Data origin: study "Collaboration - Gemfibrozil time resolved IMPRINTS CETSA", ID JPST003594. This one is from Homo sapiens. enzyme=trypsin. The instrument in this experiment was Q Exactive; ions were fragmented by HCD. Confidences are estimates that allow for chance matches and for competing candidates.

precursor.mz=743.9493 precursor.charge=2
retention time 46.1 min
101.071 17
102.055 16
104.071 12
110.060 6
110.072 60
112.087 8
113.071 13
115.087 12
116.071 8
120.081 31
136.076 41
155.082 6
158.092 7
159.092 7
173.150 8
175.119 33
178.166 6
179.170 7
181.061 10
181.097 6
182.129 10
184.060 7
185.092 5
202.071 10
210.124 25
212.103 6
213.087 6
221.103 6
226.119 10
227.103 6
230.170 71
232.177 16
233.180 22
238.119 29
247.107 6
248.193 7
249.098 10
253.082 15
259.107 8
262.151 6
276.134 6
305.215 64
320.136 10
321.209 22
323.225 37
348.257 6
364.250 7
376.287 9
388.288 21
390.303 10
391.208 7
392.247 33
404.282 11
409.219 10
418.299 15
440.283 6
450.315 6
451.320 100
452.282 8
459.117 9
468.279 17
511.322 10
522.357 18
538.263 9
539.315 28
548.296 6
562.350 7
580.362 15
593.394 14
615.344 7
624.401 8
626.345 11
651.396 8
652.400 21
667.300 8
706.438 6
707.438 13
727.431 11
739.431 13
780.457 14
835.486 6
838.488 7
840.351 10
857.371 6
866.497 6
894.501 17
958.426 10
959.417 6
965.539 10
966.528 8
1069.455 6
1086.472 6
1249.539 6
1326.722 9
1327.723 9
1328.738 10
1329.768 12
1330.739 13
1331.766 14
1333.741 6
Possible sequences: {"[+304.2071]-SFLQNAAK[+304.2071]": "confident"}
Mods: a TMTpro tag on the N-terminus and a TMTpro tag on K8
Elemental formula: C55[13C]14H113N13[15N]4O18
Theoretical neutral mass: 1485.8801 Da
Matched intensity: 29%
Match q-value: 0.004
Protein's organism: Homo sapiens
Observed mass: 1485.884 Da
Termini: one end was not made by the enzyme
Explained peaks: 101.071: imm. Q; 120.081: imm. F; 305.215: tag ion; 364.250: a1; 392.247: b1; 451.320: y1; 511.322: a2; 522.357: y2; 539.315: b2; 593.394: y3; 624.401: a3; 652.400: b3; 707.438: y4; 780.457: b4; 894.501: b5; 965.539: b6